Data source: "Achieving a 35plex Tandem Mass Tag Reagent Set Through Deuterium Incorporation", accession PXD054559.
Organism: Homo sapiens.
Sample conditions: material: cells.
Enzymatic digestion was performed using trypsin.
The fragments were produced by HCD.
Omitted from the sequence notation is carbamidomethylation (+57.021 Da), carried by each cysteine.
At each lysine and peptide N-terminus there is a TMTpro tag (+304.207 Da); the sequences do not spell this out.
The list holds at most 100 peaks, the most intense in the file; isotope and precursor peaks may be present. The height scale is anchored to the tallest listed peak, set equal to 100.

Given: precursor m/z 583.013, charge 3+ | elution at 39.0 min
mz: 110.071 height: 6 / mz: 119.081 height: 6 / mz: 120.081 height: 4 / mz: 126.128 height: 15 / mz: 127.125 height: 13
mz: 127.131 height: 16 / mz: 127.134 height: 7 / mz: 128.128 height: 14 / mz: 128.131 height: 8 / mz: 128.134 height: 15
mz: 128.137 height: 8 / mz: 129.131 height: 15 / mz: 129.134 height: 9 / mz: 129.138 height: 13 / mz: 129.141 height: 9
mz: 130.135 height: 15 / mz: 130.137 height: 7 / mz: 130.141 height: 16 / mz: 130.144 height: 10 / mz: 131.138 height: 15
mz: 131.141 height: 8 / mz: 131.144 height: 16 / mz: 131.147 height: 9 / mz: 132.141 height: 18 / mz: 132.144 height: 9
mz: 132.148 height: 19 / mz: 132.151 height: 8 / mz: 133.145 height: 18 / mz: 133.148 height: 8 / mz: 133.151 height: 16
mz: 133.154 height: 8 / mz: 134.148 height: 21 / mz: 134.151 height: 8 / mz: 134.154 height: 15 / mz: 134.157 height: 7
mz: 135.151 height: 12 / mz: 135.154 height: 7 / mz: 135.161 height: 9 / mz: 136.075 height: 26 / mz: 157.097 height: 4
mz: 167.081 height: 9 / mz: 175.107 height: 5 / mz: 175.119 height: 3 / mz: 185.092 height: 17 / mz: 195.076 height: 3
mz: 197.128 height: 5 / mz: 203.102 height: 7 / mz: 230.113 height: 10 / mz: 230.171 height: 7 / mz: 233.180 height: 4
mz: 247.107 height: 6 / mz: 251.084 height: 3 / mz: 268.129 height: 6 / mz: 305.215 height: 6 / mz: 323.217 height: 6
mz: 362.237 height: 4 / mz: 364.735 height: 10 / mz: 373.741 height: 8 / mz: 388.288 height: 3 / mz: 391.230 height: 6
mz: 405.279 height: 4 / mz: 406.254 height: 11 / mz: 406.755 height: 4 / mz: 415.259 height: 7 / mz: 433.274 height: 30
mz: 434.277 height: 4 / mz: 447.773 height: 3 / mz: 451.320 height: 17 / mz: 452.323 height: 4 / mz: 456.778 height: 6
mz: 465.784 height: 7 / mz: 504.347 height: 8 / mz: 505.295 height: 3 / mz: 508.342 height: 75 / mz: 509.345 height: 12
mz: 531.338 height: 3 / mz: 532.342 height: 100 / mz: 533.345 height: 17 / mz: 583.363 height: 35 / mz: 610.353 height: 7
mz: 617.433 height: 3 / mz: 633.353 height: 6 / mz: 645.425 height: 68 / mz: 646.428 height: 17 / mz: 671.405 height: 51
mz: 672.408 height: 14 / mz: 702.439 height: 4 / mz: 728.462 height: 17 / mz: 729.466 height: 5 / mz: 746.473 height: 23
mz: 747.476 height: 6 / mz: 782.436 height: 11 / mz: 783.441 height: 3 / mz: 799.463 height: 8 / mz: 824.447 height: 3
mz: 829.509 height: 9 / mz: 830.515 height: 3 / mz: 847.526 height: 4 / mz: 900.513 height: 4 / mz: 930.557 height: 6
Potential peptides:
1. GAVLTTTQYGK (99%)
Molecular formula: C66[13C]14H133N15[15N]4O23
Calculated mass: 1746.0173 Da
Protein match: FMR1-interacting protein NUFIP1 (NUFIP1, Q9UHK0)
Position in protein: 267-277
Organism: Homo sapiens
Precursor neutral mass: 1746.017 Da
Assignments:
y1	451.320
y2	508.342
y3	671.405
y4	799.463
y5	900.513
b1	362.237
b2	433.274
b3	532.342
b4	645.425
b5	746.473
b6	847.526
y4-NH3	782.436
b2-H2O	415.259
b5-H2O	728.462
b6-H2O	829.509
b7-H2O	930.557
a2	405.279
a3	504.347
a4	617.433
internal-TT-CO	175.107
internal-TT-H2O	185.092
internal-TT	203.102
internal-TQ	230.113
imm. Y	136.075
intact tag	305.215
reporter	126.128
reporter	127.125
reporter	127.131
reporter	127.134
reporter	128.128
reporter	128.131
reporter	128.134
reporter	128.137
reporter	129.131
reporter	129.134
reporter	129.138
reporter	129.141
reporter	130.135
reporter	130.137
reporter	130.141
reporter	130.144
reporter	131.138
reporter	131.141
reporter	131.144
reporter	131.147
reporter	132.141
reporter	132.144
reporter	132.148
reporter	132.151
reporter	133.145
reporter	133.148
reporter	133.151
reporter	133.154
reporter	134.148
reporter	134.151
reporter	134.154
reporter	134.157
reporter	135.151
reporter	135.154
reporter	135.161
b2 13C	434.277
y1 13C	452.323
y2 13C	509.345
b3 13C	533.345
b4 13C	646.428
y3 13C	672.408
b5-H2O 13C	729.466
b5 13C	747.476
y4-NH3 13C	783.441
b6-H2O 13C	830.515